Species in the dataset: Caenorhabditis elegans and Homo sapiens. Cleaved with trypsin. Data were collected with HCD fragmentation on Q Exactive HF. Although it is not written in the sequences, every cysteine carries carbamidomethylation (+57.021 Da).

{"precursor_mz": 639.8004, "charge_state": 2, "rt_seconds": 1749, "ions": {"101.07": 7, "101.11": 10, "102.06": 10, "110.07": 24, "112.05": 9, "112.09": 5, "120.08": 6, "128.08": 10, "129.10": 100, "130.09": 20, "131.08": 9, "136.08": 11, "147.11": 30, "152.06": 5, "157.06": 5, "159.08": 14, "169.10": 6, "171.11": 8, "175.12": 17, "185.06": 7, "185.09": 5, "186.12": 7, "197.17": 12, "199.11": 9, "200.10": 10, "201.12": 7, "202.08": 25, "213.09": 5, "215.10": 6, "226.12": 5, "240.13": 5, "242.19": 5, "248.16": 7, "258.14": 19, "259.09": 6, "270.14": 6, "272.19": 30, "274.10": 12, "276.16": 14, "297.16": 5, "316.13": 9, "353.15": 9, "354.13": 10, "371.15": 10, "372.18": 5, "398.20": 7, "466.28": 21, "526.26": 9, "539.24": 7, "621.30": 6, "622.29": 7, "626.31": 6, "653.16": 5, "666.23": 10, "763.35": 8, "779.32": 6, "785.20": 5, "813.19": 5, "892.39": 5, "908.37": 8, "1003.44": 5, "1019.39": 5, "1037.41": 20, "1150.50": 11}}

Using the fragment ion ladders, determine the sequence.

Precursor m/z 639.8004, charge 2+, neutral mass 1277.586 Da.

Series: y; read from: C-terminus; start: water plus a proton (19.018):
y1 147.11: +128.09 = K
y2 276.16: +129.05 = E
y ion 666.23: +390.07 = an unresolved gap
y ion 779.32: +113.09 = L/I
y ion 908.37: +129.05 = E
y ion 1037.41: +129.04 = E
y ion 1150.50: +113.09 = L/I
What is left from the last y ion to MH+: 128.09 = K

b fragments, read from the N-terminus, starting with one proton (1.007):
b2 242.19: +241.18 = possibly K + L/I (order not shown)
b ion 1003.44: +761.25 = an unresolved gap
Final b -> MH+ less water: 257.14 = possibly E + K, or R + T (order not shown)

Together the steps give KLEEL<390.07>EK, with each open stretch written as its mass. Leu and Ile weigh the same, so both are written L.

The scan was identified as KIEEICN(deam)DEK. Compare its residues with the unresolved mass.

- C(cam)N(deam)D: calculated 390.085, observed 390.07
The peptide's calculated mass is 1277.581 Da.

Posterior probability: 95%
Fragment matches:
- 101.11: a1
- 102.06: E immonium
- 129.10: y1-H2O
- 130.09: y1-NH3
- 147.11: y1
- 242.19: b2
- 258.14: y2-H2O
- 276.16: y2
- 666.23: y5
- 779.32: y6
- 908.37: y7
- 1003.44: b8
- 1037.41: y8
- 1150.50: y9